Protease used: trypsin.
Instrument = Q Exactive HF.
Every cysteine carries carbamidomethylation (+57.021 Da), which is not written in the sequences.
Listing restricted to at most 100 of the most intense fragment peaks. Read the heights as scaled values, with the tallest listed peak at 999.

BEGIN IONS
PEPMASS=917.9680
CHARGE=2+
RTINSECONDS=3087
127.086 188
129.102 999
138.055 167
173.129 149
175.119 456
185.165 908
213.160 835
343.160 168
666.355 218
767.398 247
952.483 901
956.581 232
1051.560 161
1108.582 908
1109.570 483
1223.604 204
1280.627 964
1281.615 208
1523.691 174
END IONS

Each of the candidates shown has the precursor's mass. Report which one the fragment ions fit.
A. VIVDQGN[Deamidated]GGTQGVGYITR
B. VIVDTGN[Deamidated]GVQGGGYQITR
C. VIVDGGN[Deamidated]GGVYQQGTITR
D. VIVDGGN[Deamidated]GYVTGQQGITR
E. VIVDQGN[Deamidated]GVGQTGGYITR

E
Matched b and y fragment ions: 7 for A, 3 for B, 3 for C, 3 for D and 10 for E.

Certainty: 0.95
Peak identities: y13 = 1280.627 | a2 = 185.165 | y11 = 1108.582 | y9 = 952.483 | b2 = 213.160 | y1 = 175.119 | y7 = 767.398 | y6 = 666.355 | y12 = 1223.604 | y15 = 1523.691 | int(VDQ) = 343.160 | y10 = 1051.560